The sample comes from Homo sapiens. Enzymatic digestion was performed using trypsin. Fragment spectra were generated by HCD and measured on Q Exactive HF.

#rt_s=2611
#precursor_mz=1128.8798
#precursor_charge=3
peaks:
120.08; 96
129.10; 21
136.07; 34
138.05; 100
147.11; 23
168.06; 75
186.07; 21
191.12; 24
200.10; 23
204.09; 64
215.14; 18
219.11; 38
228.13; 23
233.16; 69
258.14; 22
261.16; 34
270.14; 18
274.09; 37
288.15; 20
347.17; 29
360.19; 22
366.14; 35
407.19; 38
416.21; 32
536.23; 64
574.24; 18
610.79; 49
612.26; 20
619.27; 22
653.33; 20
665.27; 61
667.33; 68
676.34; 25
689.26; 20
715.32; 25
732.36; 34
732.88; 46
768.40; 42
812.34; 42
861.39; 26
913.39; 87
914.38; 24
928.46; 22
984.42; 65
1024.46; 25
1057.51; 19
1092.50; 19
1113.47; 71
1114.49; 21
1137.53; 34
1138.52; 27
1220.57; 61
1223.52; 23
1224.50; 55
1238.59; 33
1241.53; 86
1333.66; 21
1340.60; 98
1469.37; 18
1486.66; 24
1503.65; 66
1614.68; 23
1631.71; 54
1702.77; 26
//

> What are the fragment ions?
m/z 120.08: imm(F)
m/z 129.10: y1-18
m/z 136.07: imm(Y)
m/z 147.11: y1
m/z 191.12: int(AF-28)
m/z 200.10: int(AQ)
m/z 215.14: int(IT)
m/z 219.11: int(AF)
m/z 228.13: int(NI)
m/z 233.16: a2
m/z 258.14: y2-18
m/z 261.16: b2
m/z 347.17: int(FAQ)
m/z 407.19: y3
m/z 536.23: y4
m/z 612.26: y10-18(2+)
m/z 619.27: b5
m/z 665.27: y5
m/z 715.32: b6-17
m/z 732.36: b6
m/z 812.34: y6
m/z 861.39: b7
m/z 913.39: y7
m/z 984.42: y8
m/z 1024.46: b8
m/z 1113.47: y9
m/z 1137.53: b9
m/z 1220.57: b10-18
m/z 1223.52: y10-18
m/z 1224.50: y10-17
m/z 1238.59: b10
m/z 1241.53: y10
m/z 1333.66: b11-18
m/z 1340.60: y11
m/z 1503.65: y12
m/z 1614.68: y13-17
m/z 1631.71: y13
m/z 1702.77: y14

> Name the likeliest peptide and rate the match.
FIEDNIEYITIIAFAQYVQEATFEEMEK
Reliability: confident, 99%
Also possible: none found

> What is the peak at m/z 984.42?
m/z 984.42 corresponds to y8, i.e. the last 8 residues (ATFEEMEK), charge 1+.

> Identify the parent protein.
Afamin (AFM, P43652), residues 38 to 65.

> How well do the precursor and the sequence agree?
Expected m/z 1128.8793; deviation +0.5 ppm.